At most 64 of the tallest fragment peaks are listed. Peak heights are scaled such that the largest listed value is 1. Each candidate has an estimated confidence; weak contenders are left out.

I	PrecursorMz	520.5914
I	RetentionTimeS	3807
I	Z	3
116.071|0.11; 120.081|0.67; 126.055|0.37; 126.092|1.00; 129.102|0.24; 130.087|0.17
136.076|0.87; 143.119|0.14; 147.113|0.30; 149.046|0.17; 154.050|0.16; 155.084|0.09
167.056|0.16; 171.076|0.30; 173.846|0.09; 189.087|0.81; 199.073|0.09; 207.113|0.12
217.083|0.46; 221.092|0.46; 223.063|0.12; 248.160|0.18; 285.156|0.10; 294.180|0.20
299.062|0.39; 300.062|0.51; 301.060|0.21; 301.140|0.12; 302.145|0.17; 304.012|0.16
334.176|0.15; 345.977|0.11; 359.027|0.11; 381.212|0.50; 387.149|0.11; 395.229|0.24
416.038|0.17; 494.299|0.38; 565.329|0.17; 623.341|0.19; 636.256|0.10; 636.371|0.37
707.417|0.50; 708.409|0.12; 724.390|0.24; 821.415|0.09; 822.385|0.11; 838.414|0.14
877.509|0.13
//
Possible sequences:
1. SESTFK(ac)NTEISFK [0.99]
Elemental formula: C69H106N16O25
Monoisotopic mass: 1558.7515 Da
Error: +0.6 ppm
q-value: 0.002
From protein: Fatty acid-binding protein, adipocyte (Fabp4, P04117)
Organism: Mus musculus
Measured neutral mass: 1558.752 Da
Matched peaks:
m/z 126.092: immonium K(ac)-NH3
m/z 189.087: a2+
m/z 120.081: immonium F
m/z 381.212: y3+
m/z 217.083: b2+
m/z 494.299: y4+
m/z 147.113: y1+
m/z 129.102: y1-H2O+
m/z 724.390: y6+
m/z 294.180: y2+
m/z 623.341: y5+
m/z 130.087: y1-NH3+
m/z 143.119: immonium K(ac)
m/z 387.149: b4-H2O+
m/z 821.415: y7-NH3+
m/z 199.073: b2-H2O+

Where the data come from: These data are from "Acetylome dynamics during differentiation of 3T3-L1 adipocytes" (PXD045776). Organism of origin: Mus musculus. Sample conditions: strain: 3T3-L1; material: differentiating adipocyte cells; extract: acetyl-lysine peptide immunoaffinity enrichment. Proteins were proteolysed with trypsin. The spectra were recorded on Q Exactive HF.